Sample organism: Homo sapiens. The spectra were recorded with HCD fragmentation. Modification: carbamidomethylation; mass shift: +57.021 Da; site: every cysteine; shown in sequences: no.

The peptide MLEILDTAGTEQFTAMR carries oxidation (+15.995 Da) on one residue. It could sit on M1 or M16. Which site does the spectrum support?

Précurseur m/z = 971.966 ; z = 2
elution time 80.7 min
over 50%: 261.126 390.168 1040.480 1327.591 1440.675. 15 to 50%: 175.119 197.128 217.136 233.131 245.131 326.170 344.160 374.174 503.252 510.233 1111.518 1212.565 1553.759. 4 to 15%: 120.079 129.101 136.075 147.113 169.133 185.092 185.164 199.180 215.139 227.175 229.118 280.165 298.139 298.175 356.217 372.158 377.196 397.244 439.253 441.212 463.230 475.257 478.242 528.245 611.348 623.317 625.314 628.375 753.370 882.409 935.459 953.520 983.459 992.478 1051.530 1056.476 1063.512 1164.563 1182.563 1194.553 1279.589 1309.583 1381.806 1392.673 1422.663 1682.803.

When tested against b2 at 261.126, b3 at 390.168 and y13 at 1440.675, the placement at M1 holds and the placement at M16 does not. The peptide is M[Oxidation]LEILDTAGTEQFTAMR, with the modification on M1.

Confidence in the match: near certain, 99%
Ions assigned:
b3: 390.168
b2: 261.126
y13: 1440.675
y12: 1327.591
y9: 1040.480
y11: 1212.565
a2: 233.131
y10: 1111.518
y1: 175.119
b4: 503.252
y14: 1553.759
b2-CH4SO: 197.128
b3-CH4SO: 326.170
y13-H2O: 1422.663
y15: 1682.803
imm F: 120.079
y6: 753.370
y12-H2O: 1309.583
y8: 983.459
internal-LEI: 356.217
a4: 475.257
y5: 625.314
internal-IL: 227.175
y4: 478.242
y11-H2O: 1194.553
y7: 882.409
b4-CH4SO: 439.253
y3: 377.196
b3-H2O: 372.158
internal-IL-CO: 199.180
internal-LD: 229.118